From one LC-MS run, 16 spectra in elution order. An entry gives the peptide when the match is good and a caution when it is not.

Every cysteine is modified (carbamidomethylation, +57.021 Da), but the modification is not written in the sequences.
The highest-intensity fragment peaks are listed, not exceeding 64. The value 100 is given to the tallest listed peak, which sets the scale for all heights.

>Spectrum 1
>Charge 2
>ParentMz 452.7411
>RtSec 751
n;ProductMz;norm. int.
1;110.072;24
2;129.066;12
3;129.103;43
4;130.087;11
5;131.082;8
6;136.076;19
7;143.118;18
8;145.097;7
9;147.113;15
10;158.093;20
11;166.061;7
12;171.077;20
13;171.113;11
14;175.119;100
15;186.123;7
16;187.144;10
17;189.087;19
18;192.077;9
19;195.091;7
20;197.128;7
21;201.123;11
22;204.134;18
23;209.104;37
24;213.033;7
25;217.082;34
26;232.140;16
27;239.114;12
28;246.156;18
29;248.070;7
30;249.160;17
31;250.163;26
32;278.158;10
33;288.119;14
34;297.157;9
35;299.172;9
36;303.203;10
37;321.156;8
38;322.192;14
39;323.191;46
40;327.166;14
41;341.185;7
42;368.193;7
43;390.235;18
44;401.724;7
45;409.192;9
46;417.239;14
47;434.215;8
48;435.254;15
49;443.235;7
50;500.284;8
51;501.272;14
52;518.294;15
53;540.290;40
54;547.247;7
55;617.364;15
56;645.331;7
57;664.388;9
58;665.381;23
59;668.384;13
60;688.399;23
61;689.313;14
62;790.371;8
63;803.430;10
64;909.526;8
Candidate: TGEVQATAK
Probability: 0.90
Alternative assignments: none
PTMs: none
Theoretical neutral mass: 903.4662 Da
Precursor error: +1.6 ppm
Protein match: Bacterial SH3 domain protein (MOTE_17690, A0A1J5P3R2)
Assignments: 129.103 (y1-H2O), 390.235 (y4), 147.113 (y1), 617.364 (y6), 518.294 (y5), 501.272 (y5-NH3), 288.119 (b3), 130.087 (y1-NH3), 201.123 (y2-NH3), 803.430 (y8), 131.082 (a2), 500.284 (y5-H2O)
Probably co-isolated: SCPTGAIKPGPNR [z=3] - 175.119 (y1), 248.070 (b2), 443.235 (y4), 540.290 (y5), 668.384 (y6), 909.526 (y9)

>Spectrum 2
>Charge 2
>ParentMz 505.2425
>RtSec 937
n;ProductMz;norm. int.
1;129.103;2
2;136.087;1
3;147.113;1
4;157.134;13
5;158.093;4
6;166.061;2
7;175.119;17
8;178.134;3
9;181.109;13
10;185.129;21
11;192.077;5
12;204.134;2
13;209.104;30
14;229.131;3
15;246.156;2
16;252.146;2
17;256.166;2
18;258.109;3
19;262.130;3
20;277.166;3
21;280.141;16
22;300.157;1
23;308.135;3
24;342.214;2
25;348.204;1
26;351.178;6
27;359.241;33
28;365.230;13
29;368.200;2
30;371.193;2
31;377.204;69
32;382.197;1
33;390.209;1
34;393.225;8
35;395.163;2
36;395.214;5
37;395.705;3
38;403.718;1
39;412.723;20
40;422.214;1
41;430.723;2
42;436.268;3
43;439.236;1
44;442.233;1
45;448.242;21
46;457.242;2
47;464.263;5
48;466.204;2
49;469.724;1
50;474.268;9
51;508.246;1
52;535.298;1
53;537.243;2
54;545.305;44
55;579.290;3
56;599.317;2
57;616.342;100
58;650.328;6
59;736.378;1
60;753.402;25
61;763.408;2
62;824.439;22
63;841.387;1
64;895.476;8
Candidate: APAYCTAAGK
Probability: 0.45
Alternative assignments: another sequence or form (prob. 0.55)
Assignments: 204.134 (y2), 129.103 (y1-H2O), 841.387 (y8), 147.113 (y1), 469.724 (y9(2+))
Probably co-isolated: IAAHAADLAR [z=2] - 175.119 (y1), 185.129 (b2), 246.156 (y2), 256.166 (b3), 359.241 (y3), 393.225 (b4), 464.263 (b5), 474.268 (y4), 535.298 (b6), 545.305 (y5), 616.342 (y6), 650.328 (b7), 753.402 (y7), 763.408 (b8), 824.439 (y8), 895.476 (y9)

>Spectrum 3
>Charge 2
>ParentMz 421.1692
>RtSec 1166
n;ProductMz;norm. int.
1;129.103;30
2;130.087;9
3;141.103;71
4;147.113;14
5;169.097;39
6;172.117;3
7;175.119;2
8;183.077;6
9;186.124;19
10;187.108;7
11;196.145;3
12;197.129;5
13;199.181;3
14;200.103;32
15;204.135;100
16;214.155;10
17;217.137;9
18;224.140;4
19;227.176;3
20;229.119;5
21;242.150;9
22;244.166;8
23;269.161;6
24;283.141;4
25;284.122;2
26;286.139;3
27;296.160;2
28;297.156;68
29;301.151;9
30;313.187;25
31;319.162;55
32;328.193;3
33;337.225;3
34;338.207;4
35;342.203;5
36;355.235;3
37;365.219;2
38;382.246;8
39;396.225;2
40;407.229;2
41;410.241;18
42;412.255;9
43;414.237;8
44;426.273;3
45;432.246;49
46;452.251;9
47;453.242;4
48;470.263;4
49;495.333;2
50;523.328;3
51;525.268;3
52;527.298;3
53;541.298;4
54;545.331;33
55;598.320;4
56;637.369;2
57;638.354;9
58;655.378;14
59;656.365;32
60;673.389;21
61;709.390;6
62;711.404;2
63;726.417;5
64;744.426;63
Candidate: unassigned
Several fragments fit a peptide of similar m/z: PAQILDGK [z=2] - 147.113 (y1), 169.097 (b2), 204.135 (y2), 297.156 (b3), 319.162 (y3), 410.241 (b4), 432.246 (y4), 545.331 (y5), 638.354 (b6), 673.389 (y6), 744.426 (y7)

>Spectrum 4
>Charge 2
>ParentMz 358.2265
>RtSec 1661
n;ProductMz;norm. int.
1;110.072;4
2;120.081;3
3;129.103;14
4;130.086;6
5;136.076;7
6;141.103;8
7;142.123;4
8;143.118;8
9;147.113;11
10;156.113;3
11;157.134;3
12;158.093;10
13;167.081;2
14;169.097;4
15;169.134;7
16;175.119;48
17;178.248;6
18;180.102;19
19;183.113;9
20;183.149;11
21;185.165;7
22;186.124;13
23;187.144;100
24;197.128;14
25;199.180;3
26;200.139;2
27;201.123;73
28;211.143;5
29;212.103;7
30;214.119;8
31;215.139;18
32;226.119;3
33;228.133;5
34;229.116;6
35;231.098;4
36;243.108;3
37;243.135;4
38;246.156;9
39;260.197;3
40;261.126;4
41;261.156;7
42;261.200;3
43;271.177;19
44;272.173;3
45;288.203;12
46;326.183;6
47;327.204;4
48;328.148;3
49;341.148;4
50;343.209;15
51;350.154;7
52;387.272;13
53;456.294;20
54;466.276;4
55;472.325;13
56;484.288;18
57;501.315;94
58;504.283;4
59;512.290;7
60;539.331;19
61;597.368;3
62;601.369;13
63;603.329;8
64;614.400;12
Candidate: no peptide assigned

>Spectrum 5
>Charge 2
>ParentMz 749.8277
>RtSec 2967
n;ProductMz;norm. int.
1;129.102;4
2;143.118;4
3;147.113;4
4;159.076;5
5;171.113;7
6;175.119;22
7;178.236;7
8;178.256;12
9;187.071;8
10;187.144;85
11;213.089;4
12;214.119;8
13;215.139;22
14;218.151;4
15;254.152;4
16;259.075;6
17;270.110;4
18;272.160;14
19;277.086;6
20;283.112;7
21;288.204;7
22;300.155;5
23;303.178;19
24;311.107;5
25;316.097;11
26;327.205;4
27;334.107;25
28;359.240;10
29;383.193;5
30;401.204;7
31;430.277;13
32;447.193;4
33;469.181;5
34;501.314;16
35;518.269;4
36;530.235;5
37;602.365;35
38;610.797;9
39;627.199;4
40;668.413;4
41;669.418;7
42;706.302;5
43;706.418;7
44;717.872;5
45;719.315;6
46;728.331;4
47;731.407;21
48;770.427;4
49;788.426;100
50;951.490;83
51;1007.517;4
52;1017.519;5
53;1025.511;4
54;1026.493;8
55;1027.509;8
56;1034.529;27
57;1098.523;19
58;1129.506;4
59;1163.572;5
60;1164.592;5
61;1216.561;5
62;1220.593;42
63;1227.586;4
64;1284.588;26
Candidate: no peptide assigned
Several fragments fit a peptide of similar m/z: TLGEM[Oxidation]YGETAAAIR [z=2] - 175.119 (y1), 215.139 (b2), 272.160 (b3), 288.204 (y2), 359.240 (y3), 401.204 (b4), 430.277 (y4), 501.314 (y5), 602.365 (y6), 731.407 (y7), 788.426 (y8), 951.490 (y9), 1098.523 (y10), 1284.588 (y12)

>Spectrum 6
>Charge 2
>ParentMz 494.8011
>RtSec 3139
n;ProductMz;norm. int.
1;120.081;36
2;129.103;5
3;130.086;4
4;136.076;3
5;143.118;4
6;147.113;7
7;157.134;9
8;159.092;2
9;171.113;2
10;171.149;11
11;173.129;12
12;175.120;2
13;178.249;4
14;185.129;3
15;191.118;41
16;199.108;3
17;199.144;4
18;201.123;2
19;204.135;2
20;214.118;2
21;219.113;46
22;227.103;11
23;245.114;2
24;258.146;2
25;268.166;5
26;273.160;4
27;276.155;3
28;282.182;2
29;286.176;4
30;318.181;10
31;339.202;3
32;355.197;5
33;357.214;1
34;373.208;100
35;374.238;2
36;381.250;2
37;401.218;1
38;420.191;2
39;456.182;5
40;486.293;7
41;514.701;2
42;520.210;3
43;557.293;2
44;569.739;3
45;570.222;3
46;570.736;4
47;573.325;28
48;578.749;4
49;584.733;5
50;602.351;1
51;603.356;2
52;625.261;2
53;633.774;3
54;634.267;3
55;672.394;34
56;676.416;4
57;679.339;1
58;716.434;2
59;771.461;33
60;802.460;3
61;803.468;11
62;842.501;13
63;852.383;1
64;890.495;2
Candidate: unknown
Several fragments fit a peptide of similar m/z: FAVVSIPEK [z=2] - 147.113 (y1), 219.113 (b2), 276.155 (y2), 318.181 (b3), 373.208 (y3), 486.293 (y4), 573.325 (y5), 672.394 (y6), 771.461 (y7), 842.501 (y8)

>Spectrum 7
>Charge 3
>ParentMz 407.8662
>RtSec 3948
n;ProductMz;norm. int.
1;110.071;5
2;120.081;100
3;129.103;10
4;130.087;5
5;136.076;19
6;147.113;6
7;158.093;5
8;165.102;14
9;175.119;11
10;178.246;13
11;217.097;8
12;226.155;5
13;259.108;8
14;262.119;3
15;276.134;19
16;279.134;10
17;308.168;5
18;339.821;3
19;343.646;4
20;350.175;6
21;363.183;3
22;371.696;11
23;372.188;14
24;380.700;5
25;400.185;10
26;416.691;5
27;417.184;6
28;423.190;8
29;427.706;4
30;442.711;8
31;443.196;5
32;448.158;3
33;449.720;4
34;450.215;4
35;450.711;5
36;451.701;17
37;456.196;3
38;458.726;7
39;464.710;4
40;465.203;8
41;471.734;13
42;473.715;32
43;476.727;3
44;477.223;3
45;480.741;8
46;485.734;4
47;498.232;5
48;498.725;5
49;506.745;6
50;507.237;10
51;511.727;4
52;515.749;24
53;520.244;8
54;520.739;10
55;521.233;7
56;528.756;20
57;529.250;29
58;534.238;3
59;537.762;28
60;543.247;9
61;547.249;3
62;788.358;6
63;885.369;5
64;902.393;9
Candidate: CTPCRIGTTR
Probability: 0.40
Alternative assignments: another sequence or form (prob. 0.60)
Assignments: 473.715 (b8(2+)), 175.119 (y1), 465.203 (b8-NH3(2+)), 423.190 (b7(2+)), 788.358 (b6), 158.093 (y1-NH3), 464.710 (b8-H2O(2+))

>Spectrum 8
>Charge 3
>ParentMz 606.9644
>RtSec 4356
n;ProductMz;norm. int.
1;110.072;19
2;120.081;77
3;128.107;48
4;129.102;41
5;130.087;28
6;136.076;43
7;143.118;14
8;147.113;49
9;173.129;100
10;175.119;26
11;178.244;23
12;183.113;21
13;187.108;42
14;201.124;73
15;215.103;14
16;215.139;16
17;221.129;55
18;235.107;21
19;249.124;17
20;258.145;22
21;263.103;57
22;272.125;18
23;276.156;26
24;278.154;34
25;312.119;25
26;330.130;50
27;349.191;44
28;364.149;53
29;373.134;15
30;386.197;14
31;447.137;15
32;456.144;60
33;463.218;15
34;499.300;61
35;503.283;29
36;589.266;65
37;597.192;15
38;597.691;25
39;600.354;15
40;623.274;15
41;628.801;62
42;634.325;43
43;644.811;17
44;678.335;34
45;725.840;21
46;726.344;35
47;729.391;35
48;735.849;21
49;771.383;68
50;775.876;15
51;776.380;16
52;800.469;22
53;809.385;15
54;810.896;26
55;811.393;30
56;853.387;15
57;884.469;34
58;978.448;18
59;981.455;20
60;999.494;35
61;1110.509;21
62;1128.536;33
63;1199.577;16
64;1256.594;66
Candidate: VTFDVGAEDIHMNIEK with an M+1 precursor
Probability: 0.90
Alternative assignments: none
PTMs: none
Theoretical neutral mass: 1816.8665 Da
Assignments: 173.129 (a2), 120.081 (immonium F), 201.124 (b2), 771.383 (y6), 1256.594 (y11), 628.801 (y11(2+)), 263.103 (internal-FD), 221.129 (internal-TF-CO), 364.149 (internal-TFD), 147.113 (y1), 634.325 (y5), 187.108 (internal-DV-CO), 129.102 (y1-H2O), 999.494 (y8), 884.469 (y7), 678.335 (y12(2+)), 1128.536 (y9), 503.283 (y4), 130.087 (y1-NH3), 276.156 (y2), 258.145 (y2-H2O), 235.107 (internal-FD-CO), 735.849 (y13(2+)), 183.113 (b2-H2O), 110.072 (immonium H), 272.125 (internal-DVG), 249.124 (internal-TF), 1199.577 (y10), 809.385 (y14(2+)), 463.218 (b4), 373.134 (internal-GAED), 215.103 (internal-DV), 386.197 (y6(2+))

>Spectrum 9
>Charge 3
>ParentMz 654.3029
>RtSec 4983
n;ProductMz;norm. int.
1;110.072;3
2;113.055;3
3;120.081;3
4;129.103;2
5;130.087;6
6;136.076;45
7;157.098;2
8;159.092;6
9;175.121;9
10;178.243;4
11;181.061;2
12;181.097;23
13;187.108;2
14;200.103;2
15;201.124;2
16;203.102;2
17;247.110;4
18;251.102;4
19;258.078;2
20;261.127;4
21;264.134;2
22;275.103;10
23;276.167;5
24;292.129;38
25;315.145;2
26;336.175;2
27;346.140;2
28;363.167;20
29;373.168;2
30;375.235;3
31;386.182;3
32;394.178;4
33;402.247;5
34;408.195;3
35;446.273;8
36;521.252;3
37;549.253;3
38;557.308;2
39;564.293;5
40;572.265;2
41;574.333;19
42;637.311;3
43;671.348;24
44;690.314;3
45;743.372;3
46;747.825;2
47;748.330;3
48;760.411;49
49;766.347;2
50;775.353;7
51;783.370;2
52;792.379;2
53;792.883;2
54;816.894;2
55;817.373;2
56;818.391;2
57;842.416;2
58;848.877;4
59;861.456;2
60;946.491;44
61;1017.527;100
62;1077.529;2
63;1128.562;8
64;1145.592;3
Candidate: no confident match
Several fragments fit a peptide of similar m/z: YQAWWQAVTR [z=2] - 175.121 (y1), 276.167 (y2), 292.129 (b2), 363.167 (b3), 375.235 (y3), 446.273 (y4), 574.333 (y5), 760.411 (y6), 946.491 (y7), 1017.527 (y8), 1145.592 (y9)

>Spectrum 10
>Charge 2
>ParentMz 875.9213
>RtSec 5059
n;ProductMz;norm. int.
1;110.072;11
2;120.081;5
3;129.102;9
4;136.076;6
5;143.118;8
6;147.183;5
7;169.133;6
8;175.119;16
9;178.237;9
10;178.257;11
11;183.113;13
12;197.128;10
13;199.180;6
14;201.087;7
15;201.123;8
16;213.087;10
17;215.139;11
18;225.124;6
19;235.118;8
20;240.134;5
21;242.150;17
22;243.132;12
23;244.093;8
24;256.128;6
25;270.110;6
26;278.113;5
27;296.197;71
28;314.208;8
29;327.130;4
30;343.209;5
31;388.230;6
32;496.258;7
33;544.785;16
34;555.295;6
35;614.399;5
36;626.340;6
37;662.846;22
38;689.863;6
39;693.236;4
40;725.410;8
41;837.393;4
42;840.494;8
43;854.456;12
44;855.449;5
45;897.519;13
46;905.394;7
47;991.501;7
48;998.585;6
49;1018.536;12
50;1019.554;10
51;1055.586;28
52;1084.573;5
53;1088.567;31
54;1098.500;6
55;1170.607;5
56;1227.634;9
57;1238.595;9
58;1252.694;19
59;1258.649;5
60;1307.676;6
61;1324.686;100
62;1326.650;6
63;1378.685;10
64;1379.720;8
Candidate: GDAEPDSDYDVLILTK
Probability: 0.35
Alternative assignments: another sequence or form (prob. 0.65)
Assignments: 1378.685 (y12), 129.102 (y1-H2O), 244.093 (b3), 689.863 (y12(2+)), 136.076 (immonium Y)

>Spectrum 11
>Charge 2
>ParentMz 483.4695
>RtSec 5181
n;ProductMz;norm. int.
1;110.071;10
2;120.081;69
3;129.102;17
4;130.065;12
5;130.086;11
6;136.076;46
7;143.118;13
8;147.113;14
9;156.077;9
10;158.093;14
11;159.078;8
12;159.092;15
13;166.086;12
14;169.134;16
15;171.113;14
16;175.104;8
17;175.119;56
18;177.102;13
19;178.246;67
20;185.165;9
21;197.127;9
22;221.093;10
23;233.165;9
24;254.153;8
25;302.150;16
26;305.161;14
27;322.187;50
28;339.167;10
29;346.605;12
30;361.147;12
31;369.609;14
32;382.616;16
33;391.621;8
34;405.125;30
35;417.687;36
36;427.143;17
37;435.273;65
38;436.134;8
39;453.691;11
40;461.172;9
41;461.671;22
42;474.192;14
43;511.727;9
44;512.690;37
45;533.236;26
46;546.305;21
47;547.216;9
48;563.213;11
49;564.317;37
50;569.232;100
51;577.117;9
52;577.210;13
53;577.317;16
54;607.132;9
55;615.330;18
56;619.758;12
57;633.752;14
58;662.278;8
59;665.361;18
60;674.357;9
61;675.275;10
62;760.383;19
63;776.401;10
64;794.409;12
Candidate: no peptide assigned

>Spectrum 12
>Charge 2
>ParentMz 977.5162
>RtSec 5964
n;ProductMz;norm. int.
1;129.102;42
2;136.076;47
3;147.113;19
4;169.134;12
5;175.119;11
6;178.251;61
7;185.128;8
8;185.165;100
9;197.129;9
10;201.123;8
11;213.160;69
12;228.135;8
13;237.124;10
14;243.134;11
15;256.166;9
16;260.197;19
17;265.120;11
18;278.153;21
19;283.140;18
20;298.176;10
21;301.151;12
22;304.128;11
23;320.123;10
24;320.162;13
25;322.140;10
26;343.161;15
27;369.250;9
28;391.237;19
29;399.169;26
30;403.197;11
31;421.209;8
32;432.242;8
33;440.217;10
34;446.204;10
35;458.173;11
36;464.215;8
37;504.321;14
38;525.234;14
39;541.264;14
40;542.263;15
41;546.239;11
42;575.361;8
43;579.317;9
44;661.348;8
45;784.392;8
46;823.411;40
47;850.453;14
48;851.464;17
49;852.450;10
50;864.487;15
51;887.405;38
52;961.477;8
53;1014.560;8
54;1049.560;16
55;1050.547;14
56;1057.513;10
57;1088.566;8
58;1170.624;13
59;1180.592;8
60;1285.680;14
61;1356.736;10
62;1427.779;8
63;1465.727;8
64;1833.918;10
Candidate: no reliable match
Several fragments fit a peptide of similar m/z: IVVGYTYDGKPVTAGDLEAQGSMALLMK [z=3] - 147.113 (y1), 213.160 (b2), 278.153 (y2), 369.250 (b4), 391.237 (y3), 504.321 (y4), 575.361 (y5), 850.453 (y8)

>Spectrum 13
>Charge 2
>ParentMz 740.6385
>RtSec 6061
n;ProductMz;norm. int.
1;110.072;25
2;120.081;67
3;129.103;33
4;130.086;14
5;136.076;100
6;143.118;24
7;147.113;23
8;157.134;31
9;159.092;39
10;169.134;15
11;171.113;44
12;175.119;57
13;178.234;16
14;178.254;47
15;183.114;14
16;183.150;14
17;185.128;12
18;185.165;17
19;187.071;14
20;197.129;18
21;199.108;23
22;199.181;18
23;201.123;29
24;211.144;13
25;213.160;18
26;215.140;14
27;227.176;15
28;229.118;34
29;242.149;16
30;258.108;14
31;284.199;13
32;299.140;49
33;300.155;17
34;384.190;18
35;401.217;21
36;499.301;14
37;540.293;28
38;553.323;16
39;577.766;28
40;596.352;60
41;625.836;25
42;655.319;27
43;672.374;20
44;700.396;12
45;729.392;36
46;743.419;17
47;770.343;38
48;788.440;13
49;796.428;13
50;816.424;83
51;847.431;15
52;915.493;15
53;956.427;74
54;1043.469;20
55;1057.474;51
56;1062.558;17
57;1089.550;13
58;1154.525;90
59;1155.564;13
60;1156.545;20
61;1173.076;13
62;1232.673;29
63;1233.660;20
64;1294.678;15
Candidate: unassigned
Several fragments fit a peptide of similar m/z: YYPTWDDAFFR [z=2] - 175.119 (y1), 540.293 (y4), 655.319 (y5), 770.343 (y6), 956.427 (y7), 1057.474 (y8), 1154.525 (y9)

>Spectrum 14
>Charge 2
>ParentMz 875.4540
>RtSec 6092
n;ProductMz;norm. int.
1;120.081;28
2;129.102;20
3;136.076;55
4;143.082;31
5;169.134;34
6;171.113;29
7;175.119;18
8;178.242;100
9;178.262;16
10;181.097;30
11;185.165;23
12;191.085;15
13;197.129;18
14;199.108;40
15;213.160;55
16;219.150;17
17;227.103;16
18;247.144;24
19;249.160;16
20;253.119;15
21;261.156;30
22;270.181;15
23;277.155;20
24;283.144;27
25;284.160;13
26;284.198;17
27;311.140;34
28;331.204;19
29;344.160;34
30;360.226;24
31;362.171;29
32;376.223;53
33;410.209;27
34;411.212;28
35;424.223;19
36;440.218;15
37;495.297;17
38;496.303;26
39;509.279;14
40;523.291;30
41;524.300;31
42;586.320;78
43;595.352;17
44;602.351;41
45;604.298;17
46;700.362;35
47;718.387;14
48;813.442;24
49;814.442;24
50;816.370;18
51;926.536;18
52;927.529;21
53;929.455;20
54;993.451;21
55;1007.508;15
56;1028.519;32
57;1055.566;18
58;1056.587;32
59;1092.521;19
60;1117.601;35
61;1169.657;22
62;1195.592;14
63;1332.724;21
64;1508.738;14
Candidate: LGINFIVLSGGEPM[Oxidation]MR
Probability: 0.15
Alternative assignments: LGINFIVLSGGEPMM[Oxidation]R (prob. 0.15); another sequence or form (prob. 0.70)
The site of the modification is ambiguous.
Assignments (best match): 1028.519 (y10-CH4SO), 171.113 (b2), 120.081 (immonium F), 993.451 (y9), 929.455 (y9-CH4SO), 1092.521 (y10), 816.370 (y8-CH4SO), 175.119 (y1), 284.198 (b3)
Probably co-isolated: SMPTYLELLNPEVNK [z=2] - 261.156 (y2), 360.226 (y3), 586.320 (y5), 700.362 (y6), 926.536 (y8)

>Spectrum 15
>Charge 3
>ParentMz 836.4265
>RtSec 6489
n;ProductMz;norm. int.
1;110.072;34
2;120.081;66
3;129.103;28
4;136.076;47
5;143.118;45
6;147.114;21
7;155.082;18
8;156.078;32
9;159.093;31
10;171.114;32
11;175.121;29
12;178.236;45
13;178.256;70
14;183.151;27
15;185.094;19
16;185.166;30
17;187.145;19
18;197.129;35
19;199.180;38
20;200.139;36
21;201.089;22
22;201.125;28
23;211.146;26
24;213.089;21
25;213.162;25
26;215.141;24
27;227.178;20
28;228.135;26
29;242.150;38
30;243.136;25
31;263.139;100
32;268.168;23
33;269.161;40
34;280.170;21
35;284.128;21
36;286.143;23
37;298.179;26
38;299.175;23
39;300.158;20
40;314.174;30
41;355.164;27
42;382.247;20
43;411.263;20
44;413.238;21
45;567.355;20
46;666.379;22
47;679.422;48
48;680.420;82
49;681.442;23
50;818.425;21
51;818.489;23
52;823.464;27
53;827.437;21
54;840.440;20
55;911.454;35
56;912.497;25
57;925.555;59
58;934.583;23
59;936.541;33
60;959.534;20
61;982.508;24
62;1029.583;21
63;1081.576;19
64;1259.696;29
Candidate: no reliable match

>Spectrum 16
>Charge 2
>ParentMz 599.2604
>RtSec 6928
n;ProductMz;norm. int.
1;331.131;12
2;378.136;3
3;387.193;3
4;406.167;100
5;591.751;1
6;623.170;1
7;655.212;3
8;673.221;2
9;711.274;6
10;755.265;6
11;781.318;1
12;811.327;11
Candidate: unassigned

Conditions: Derived from Moorella thermoacetica ATCC 39073. Experimental condition: strain: ATCC 39073. Cleaved with trypsin. Data were collected with HCD fragmentation on Orbitrap Fusion Lumos.